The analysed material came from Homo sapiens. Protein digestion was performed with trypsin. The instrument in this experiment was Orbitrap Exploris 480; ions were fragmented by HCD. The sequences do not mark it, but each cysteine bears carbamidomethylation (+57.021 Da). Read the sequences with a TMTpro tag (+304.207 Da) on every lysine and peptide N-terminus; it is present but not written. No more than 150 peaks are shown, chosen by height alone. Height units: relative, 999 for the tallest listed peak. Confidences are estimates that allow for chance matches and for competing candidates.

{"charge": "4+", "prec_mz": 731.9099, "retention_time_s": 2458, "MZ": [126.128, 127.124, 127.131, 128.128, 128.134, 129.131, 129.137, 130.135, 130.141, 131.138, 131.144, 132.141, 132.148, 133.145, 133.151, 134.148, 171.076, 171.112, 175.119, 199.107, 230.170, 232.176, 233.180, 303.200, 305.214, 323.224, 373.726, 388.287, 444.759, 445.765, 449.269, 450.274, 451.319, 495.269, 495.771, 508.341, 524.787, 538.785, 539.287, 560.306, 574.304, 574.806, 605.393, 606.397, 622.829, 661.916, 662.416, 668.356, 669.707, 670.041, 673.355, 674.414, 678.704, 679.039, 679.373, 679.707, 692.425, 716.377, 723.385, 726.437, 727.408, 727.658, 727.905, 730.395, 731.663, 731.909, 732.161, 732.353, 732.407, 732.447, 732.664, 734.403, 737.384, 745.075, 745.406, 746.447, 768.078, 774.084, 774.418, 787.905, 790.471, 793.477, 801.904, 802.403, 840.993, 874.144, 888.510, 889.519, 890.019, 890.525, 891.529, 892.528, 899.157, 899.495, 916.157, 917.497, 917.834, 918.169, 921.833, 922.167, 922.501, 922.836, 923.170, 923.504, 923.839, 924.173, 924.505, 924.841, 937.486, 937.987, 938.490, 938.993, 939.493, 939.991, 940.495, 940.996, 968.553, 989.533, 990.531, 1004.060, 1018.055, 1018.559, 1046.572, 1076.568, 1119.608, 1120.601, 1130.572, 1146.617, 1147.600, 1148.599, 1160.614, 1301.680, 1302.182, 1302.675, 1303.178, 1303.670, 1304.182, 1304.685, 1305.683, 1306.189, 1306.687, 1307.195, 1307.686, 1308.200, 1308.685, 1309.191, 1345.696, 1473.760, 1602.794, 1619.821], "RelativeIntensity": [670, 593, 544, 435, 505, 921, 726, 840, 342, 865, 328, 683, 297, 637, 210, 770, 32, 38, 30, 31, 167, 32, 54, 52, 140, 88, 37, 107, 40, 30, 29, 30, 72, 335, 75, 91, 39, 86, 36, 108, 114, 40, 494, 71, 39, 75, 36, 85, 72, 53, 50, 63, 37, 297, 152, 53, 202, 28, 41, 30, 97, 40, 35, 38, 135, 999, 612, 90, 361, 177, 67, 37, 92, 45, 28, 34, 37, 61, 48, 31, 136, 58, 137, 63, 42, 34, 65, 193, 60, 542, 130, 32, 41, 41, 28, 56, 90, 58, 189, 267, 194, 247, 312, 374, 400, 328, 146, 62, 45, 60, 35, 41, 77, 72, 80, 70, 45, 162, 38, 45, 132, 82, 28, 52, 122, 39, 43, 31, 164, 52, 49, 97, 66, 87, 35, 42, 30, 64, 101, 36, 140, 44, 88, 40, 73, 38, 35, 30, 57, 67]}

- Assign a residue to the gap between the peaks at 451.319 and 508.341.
  The residue matching the gap of 57.022 is glycine (G), residue mass 57.021.

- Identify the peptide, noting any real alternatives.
  RVGEQDSAPTQEKPTSPGK
Probability correct: 99%

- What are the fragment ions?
  451.319: y1, 508.341: y2, 605.393: y3, 303.200: y3++, 692.425: y4, 793.477: y5, 890.525: y6, 661.916: y7++, 726.437: y8++, 790.471: y9++, 840.993: y10++, 889.519: y11++, 968.553: y13++, 746.447: b4, 373.726: b4++, 989.533: b6, 495.269: b6++, 1076.568: b7, 538.785: b7++, 1147.600: b8, 574.304: b8++, 622.829: b9++, 1345.696: b10, 673.355: b10++, 1473.760: b11, 737.384: b11++, 1602.794: b12, 801.904: b12++, 1018.055: b13++, 679.039: b13+++, 745.075: b15+++, 1160.614: b16++, 774.084: b16+++, 674.414: y4-H2O, 1130.572: b8-NH3, 1119.608: a8, 727.408: precursor-H2O++++, 727.658: precursor-NH3++++, 731.909: precursor++++, 171.112: PT-CO internal, 199.107: PT internal, 888.510: PTQEK internal, 305.214: tag ion, 126.128: reporter ion, 127.124: reporter ion, 127.131: reporter ion, 128.128: reporter ion, 128.134: reporter ion, 129.131: reporter ion, 129.137: reporter ion, 130.135: reporter ion, 130.141: reporter ion, 131.138: reporter ion, 131.144: reporter ion, 132.141: reporter ion, 132.148: reporter ion, 133.145: reporter ion, 133.151: reporter ion, 134.148: reporter ion, 495.771: b6++ iso1, 539.287: b7++ iso1, 574.806: b8++ iso1, 606.397: y3 iso1, 662.416: y7++ iso1, 679.373: b13+++ iso1, 679.707: b13+++ iso2, 727.905: precursor-NH3++++ iso1, 732.161: precursor++++ iso1, 732.407: precursor++++ iso2, 732.664: precursor++++ iso3, 745.406: b15+++ iso1, 774.418: b16+++ iso1, 802.403: b12++ iso1, 890.019: y11++ iso1, 891.529: y6 iso1, 892.528: y6 iso2, 990.531: b6 iso1, 1018.559: b13++ iso1, 1120.601: a8 iso1, 1148.599: b8 iso1

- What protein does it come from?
  Sorbin and SH3 domain-containing protein 1 (SORBS1, Q9BX66), residues 335 to 353.

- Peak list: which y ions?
  y1, y2, y3, y4, y5, y6, y7, y8, y9, y10, y11 and y13.

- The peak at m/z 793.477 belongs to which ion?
  Identity of m/z 793.477: y5 - the last 5 residues (TSPGK), charge 1+.